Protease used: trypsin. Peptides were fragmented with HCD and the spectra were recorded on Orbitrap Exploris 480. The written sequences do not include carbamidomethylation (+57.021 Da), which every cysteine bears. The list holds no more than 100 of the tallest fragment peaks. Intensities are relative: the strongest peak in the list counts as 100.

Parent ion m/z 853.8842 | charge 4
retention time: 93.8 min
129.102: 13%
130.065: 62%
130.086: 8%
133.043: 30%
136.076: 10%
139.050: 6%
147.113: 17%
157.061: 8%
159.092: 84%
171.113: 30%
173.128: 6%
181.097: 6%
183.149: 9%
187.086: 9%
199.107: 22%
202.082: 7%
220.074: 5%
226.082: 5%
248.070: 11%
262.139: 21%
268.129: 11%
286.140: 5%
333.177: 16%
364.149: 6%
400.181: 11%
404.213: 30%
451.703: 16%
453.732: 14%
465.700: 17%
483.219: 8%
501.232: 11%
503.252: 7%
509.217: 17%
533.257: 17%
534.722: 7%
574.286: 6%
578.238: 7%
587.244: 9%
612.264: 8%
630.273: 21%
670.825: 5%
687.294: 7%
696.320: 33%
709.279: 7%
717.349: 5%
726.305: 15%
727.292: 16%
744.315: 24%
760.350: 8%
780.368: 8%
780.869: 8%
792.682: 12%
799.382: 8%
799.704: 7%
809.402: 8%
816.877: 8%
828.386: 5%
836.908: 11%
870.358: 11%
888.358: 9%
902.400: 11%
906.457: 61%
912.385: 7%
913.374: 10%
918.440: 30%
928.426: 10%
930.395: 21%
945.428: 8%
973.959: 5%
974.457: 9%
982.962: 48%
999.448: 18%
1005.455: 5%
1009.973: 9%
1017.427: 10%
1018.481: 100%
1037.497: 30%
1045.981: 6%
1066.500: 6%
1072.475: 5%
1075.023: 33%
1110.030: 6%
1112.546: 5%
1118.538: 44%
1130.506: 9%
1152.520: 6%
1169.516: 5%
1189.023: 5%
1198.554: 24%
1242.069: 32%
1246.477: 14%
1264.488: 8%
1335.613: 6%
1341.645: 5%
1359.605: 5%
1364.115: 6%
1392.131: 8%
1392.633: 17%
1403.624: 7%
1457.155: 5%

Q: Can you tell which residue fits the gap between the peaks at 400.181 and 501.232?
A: Spacing 101.051 -> threonine (T), residue mass 101.048.

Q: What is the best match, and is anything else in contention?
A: PTSNTEGGWSCSLAEYIRHNDMPIYEAADK
Conf.: 99%

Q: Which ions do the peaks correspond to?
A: {"129.102": "y1-18", "130.086": "y1-17", "133.043": "imm(C(cam))", "136.076": "imm(Y)", "147.113": "y1", "159.092": "imm(W)", "171.113": "a2", "181.097": "b2-18", "199.107": "b2", "202.082": "int SN", "220.074": "int SC-28", "248.070": "int SC", "262.139": "y2", "268.129": "b3-18", "286.140": "b3", "333.177": "y3", "364.149": "int AEY", "400.181": "b4", "404.213": "y4", "453.732": "y8^2", "483.219": "b5-18", "501.232": "b5", "503.252": "int PIYE", "533.257": "y5", "574.286": "int PIYEA", "612.264": "b6-18", "630.273": "b6", "687.294": "b7", "696.320": "y6", "726.305": "b8-18", "727.292": "b8-17", "744.315": "b8", "780.368": "y13^2", "780.869": "y13^2+i", "792.682": "b21^3", "809.402": "y7", "828.386": "y21^3", "836.908": "y14^2", "902.400": "a9", "906.457": "y8", "912.385": "b9-18", "913.374": "b9-17", "918.440": "y15^2", "928.426": "y24^3", "930.395": "b9", "973.959": "y16-18^2", "974.457": "y16-17^2", "982.962": "y16^2", "1005.455": "b18^2", "1009.973": "y17-17^2", "1017.427": "b10", "1018.481": "y17^2", "1037.497": "y9", "1066.500": "y18-17^2", "1075.023": "y18^2", "1110.030": "y19-17^2", "1118.538": "y19^2", "1152.520": "y10", "1198.554": "y20^2", "1242.069": "y21^2", "1246.477": "b12-18", "1264.488": "b12", "1392.131": "y24^2", "1392.633": "y24^2+i", "1403.624": "y12"}